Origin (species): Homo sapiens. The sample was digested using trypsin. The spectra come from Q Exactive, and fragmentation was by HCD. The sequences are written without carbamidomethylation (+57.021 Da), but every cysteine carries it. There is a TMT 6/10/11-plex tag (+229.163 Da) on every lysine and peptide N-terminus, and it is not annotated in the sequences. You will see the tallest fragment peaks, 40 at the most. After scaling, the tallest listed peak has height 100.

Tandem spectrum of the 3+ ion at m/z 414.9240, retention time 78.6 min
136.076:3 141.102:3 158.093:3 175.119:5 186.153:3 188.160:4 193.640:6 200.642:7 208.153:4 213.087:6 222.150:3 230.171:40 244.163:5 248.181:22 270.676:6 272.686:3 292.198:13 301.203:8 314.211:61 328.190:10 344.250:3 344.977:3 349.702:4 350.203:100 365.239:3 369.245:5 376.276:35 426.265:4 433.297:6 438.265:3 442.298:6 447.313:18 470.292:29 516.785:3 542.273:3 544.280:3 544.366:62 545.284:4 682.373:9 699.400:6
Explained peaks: y1+ at 376.276; y2+ at 447.313; y3+ at 544.366; y3++ at 272.686; b1++ at 193.640; b2++ at 244.163; b4+ at 699.400; b4++ at 350.203; b2-NH3+ at 470.292; b4-NH3+ at 682.373; internal-PD at 213.087; intact tag at 230.171
Peptide call: RTPDPAK, probability 0.98
Elemental formula: C49[13C]8H97N13[15N]2O15
Calculated mass: 1241.7498 Da
Error: +0.3 ppm
Protein's organism: Homo sapiens
Residues whose order the peaks leave open: P3-D4